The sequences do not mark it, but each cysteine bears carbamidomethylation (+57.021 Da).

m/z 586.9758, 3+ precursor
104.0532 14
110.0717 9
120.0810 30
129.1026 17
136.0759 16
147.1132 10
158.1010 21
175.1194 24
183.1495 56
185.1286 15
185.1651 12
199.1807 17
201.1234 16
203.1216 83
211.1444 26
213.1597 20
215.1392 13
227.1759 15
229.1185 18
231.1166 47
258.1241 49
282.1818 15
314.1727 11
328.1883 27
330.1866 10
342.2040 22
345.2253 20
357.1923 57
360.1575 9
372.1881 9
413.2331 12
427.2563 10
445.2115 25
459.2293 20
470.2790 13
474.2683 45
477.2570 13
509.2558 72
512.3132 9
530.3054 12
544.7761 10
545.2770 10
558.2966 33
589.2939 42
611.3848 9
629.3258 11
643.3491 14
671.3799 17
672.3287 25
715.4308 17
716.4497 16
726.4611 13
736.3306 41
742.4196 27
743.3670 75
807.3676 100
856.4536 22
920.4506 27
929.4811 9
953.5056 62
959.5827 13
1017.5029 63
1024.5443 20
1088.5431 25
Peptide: MVVDLIAPIAM(+15.99)DEGLR [very strong]
Chemical formula: C76H131N19O24S2
Cleavages seen: 13 of 15
Residues the ladder does not order: M1-V2, G14-L15
Peaks accounted for:
104.0532 14 Imm-M
110.0717 9 ?
120.0810 30 ?
129.1026 17 ?
136.0759 16 ?
147.1132 10 ?
158.1010 21 ?
175.1194 24 y1
183.1495 56 internal-PI-CO
185.1286 15 internal-IA
185.1651 12 ?
199.1807 17 internal-LI-CO
201.1234 16 internal-DL-CO
203.1216 83 a2
211.1444 26 internal-PI
213.1597 20 ?
215.1392 13 ?
227.1759 15 internal-LI
229.1185 18 internal-DL
231.1166 47 b2
258.1241 49 ?
282.1818 15 internal-IAP
314.1727 11 internal-VVD
328.1883 27 internal-VDL
330.1866 10 b3
342.2040 22 internal-DLI
345.2253 20 y3
357.1923 57 ?
360.1575 9 y6-NH3 2+
372.1881 9 ?
413.2331 12 ?
427.2563 10 internal-VVDL
445.2115 25 b4
459.2293 20 ?
470.2790 13 ?
474.2683 45 y4
477.2570 13 y9-CH4SO 2+
509.2558 72 y9 2+
512.3132 9 ?
530.3054 12 a5
544.7761 10 y10 2+
545.2770 10 y10 2+ isotope
558.2966 33 b5
589.2939 42 y5
611.3848 9 ?
629.3258 11 ?
643.3491 14 ?
671.3799 17 b6
672.3287 25 y6-CH4SO
715.4308 17 ?
716.4497 16 ?
726.4611 13 ?
736.3306 41 y6
742.4196 27 b7
743.3670 75 y7-CH4SO
807.3676 100 y7
856.4536 22 y8-CH4SO
920.4506 27 y8
929.4811 9 ?
953.5056 62 y9-CH4SO
959.5827 13 ?
1017.5029 63 y9
1024.5443 20 y10-CH4SO
1088.5431 25 y10

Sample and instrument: The specimen is from Vibrio cholerae O1 biovar El Tor str. N16961. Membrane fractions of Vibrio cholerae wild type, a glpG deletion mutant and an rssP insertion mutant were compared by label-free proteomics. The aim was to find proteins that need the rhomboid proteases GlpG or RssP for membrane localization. The sample: strain: N16961; material: membrane fraction; fraction: gel band 10. The protease used was trypsin. What were the spectra measured on? Orbitrap Fusion Lumos.